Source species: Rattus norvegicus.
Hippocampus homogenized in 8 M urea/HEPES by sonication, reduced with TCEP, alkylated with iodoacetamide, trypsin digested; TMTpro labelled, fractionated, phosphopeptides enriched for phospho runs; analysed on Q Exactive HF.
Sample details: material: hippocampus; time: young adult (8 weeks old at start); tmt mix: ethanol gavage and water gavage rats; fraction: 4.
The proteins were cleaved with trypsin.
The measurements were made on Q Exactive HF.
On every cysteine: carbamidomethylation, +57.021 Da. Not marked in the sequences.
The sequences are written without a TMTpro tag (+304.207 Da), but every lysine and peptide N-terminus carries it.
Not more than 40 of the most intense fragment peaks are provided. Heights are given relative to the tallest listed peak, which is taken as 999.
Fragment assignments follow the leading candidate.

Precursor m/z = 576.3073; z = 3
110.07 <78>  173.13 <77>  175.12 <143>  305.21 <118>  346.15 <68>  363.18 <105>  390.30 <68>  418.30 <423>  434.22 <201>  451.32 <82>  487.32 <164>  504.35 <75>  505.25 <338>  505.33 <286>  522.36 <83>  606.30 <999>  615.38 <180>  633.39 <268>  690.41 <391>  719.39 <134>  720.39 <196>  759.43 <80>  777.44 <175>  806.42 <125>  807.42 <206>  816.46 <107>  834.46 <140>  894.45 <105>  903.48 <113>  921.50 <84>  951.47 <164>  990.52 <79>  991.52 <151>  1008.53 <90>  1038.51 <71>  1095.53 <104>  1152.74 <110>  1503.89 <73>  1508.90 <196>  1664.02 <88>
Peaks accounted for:
y1 +R: 175.12
y3 +GM: 363.18
y4 +A: 434.22
y5 +A: 505.25
y6 +T: 606.30
y7 +I: 719.39
y8 +S: 806.42
b1 +L: 418.30
b2 +S: 505.33
b3 +Q: 633.39
b4 +G: 690.41
b5 +S: 777.44
b6 +G: 834.46
b7 +S: 921.50
b8 +S: 1008.53
y3-NH3: 346.15
b2-H2O: 487.32
b3-H2O: 615.38
b5-H2O: 759.43
b6-H2O: 816.46
b7-H2O: 903.48
b8-H2O: 990.52
a1: 390.30
intact tag: 305.21
Candidate peptides: {"LSQGSGSSITAAGMR": "99%"}
Molecular formula: C64[13C]7H124N20[15N]2O25S
Calculated monoisotopic mass: 1725.9004 Da
Share of listed intensity explained: 72%
Protein match: Ras/Rap GTPase-activating protein SynGAP (Syngap1, Q9QUH6)
Protein positions: 891-905